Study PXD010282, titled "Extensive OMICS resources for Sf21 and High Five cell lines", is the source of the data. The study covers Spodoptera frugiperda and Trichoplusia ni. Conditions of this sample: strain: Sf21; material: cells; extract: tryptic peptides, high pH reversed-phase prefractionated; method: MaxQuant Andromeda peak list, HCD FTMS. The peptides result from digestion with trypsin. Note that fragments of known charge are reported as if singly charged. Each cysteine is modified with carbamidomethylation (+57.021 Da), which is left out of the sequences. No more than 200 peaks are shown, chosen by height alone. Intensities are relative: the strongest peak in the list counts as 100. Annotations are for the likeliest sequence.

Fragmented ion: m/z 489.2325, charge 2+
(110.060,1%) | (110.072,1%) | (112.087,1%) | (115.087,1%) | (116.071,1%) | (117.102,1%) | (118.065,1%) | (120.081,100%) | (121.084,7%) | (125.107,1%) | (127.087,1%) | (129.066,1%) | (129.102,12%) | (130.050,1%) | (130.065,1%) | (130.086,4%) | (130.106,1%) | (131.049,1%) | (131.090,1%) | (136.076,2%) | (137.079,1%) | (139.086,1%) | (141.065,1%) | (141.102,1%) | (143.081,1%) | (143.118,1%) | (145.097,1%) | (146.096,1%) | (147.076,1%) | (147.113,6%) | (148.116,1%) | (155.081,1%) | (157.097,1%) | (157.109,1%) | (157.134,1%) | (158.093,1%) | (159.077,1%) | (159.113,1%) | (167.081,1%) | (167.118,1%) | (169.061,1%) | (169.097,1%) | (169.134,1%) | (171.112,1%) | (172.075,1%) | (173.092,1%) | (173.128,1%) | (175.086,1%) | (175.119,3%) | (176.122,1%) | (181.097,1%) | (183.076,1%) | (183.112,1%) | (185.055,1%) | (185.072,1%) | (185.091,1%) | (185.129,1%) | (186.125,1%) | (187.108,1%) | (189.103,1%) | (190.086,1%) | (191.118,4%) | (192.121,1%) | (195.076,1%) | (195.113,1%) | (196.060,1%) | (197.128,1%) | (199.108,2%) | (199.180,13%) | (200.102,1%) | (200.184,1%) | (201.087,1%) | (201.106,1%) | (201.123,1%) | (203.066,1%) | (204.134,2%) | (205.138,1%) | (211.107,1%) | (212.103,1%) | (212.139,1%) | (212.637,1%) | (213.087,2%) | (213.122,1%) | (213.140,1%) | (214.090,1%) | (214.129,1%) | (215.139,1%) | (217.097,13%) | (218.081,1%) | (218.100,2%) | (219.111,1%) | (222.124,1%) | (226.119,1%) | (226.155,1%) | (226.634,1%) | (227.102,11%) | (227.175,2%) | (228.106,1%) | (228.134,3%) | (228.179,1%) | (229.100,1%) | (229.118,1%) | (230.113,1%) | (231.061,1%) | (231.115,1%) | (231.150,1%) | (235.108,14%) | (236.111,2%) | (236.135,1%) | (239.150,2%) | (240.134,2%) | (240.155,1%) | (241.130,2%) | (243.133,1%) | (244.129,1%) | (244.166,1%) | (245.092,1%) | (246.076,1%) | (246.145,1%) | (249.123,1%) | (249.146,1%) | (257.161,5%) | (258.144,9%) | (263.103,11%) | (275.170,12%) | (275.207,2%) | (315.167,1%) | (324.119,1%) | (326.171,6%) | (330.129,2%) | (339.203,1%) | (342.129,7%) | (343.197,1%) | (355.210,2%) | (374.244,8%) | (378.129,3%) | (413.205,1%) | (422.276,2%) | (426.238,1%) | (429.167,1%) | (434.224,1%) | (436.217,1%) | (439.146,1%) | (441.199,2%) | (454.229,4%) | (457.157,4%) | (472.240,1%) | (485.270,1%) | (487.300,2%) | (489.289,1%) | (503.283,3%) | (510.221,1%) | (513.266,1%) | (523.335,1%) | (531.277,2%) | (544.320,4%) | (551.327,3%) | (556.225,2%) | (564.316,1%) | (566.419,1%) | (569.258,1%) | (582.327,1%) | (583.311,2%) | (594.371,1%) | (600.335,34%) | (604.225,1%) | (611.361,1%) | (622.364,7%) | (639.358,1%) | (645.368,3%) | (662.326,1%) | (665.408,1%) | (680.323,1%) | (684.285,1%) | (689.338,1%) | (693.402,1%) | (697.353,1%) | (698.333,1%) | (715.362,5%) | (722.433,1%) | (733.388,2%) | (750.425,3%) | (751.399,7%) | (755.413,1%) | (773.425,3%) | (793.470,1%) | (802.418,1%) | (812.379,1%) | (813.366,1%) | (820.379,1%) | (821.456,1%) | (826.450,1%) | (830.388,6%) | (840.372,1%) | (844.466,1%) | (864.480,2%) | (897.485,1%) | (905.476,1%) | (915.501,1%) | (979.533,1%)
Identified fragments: 120.081 (imm F) | 121.084 (imm F isotope) | 129.102 (y(1)-H2O) | 130.086 (y(1)-NH3) | 131.090 (y(1)-NH3 isotope) | 147.113 (y(1)) | 148.116 (y(1) isotope) | 185.091 (internal-DP-CO) | 199.108 (internal-PE-CO) | 201.123 (internal-EV-CO) | 203.066 (internal-DD-CO) | 211.107 (internal-EV-H2O) | 213.087 (internal-DP) | 214.090 (internal-DP isotope) | 227.102 (internal-PE) | 228.106 (internal-PE isotope) | 228.134 (internal-VQ) | 229.118 (internal-EV) | 231.061 (internal-DD) | 235.108 (a(2)) | 236.111 (a(2) isotope) | 245.092 (b(2)-H2O) | 257.161 (y(2)-H2O) | 258.144 (y(2)-NH3) | 263.103 (b(2)) | 275.170 (y(2)) | 324.119 (internal-DPE-H2O) | 326.171 (internal-PEV) | 342.129 (internal-DPE) | 374.244 (y(3)) | 378.129 (b(3)) | 441.199 (internal-DPEV) | 454.229 (internal-PEVQ) | 457.157 (internal-DDPE) | 485.270 (y(4)-H2O) | 503.283 (y(4)) | 582.327 (y(5)-H2O) | 583.311 (y(5)-NH3) | 600.335 (y(5)) | 604.225 (b(5)) | 697.353 (y(6)-H2O) | 698.333 (y(6)-NH3) | 715.362 (y(6)) | 812.379 (y(7)-H2O) | 813.366 (y(7)-NH3) | 830.388 (y(7))
What it could be:
* FDDPEVQK (high)
Molecular formula: C43H64N10O16 | Intensity explained: 66% | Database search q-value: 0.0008 | Order taken from the database: none